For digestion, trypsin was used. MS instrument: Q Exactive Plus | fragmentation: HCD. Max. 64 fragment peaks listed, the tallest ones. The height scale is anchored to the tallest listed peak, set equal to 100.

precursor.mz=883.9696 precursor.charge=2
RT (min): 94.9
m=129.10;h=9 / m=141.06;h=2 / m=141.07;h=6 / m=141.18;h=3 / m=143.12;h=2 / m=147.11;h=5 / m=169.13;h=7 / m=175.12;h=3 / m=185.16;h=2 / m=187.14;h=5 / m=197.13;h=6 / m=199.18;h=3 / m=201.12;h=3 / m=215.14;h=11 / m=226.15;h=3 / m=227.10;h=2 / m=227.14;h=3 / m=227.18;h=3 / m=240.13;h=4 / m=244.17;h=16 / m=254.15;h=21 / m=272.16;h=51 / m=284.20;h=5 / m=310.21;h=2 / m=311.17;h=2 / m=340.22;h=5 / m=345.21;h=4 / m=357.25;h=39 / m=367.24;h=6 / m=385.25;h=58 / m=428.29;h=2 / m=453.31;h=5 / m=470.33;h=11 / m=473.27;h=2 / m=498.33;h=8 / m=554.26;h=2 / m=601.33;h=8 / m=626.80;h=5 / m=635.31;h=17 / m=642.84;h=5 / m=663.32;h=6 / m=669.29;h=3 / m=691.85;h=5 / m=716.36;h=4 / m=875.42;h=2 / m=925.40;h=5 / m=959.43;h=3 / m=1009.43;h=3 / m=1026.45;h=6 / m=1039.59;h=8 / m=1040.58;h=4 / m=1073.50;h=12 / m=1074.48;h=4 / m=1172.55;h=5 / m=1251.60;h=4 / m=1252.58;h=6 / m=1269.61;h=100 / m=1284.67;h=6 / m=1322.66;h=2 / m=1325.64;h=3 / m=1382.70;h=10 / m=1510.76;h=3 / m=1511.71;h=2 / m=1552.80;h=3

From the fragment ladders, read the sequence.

The precursor sits at m/z 883.9696 with charge 2+, so the neutral mass is 1765.925 Da.

y-ion ladder, read starting at the C-terminus, from H2O plus a proton (19.018):
y1 147.11: +128.09 = K
y2 244.17: +97.06 = P
y3 345.21: +101.04 = T
y4 473.27: +128.06 = Q
y5 601.33: +128.06 = Q
y6 716.36: +115.03 = D
y8 959.43: +243.07 = tentatively D + Q, or E + N, order unknown
y10 1172.55: +213.12 = tentatively G + R, or N + V, order unknown
y11 1269.61: +97.06 = P
y12 1382.70: +113.09 = L/I
y14 1552.80: +170.10 = tentatively A + V, or G + L/I, order unknown
Final y -> MH+: 214.13 = tentatively L/I + T, order unknown

b series, N-terminal end first, starting from the mass of a proton (1.007):
b2 215.14: +214.13 = tentatively L/I + T, order unknown
b3 272.16: +57.02 = G
b4 385.25: +113.09 = L/I
b5 498.33: +113.08 = L/I

Result: <gap 214.13>GLLP<gap 213.12><gap 243.07>DQQTPK, incomplete where a mass is shown. L = Leu or Ile.

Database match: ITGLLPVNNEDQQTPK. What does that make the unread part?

Gap 214.13 -> IT (214.132)
Gap 213.12 -> VN (213.111)
Gap 243.07 -> NE (243.086)
Whole peptide: calculated 1765.921 Da, measured 1765.925.

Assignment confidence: almost certain, 99%
Assignments: 147.11 = y1 | 244.17 = y2 | 345.21 = y3 | 473.27 = y4 | 601.33 = y5 | 716.36 = y6 | 959.43 = y8 | 1073.50 = y9 | 1172.55 = y10 | 1269.61 = y11 | 635.31 = y11^2 | 1382.70 = y12 | 691.85 = y12^2 | 1552.80 = y14 | 215.14 = b2 | 272.16 = b3 | 385.25 = b4 | 498.33 = b5 | 129.10 = y1-H2O | 226.15 = y2-H2O | 227.14 = y2-NH3 | 1251.60 = y11-H2O | 1252.58 = y11-NH3 | 626.80 = y11-NH3^2 | 197.13 = b2-H2O | 254.15 = b3-H2O | 367.24 = b4-H2O | 187.14 = a2 | 357.25 = a4 | 470.33 = a5 | 199.18 = internal-LL-CO | 227.18 = internal-LL | 284.20 = internal-GLL | 310.21 = internal-LPV | 311.17 = internal-PVN | 554.26 = internal-PVNNE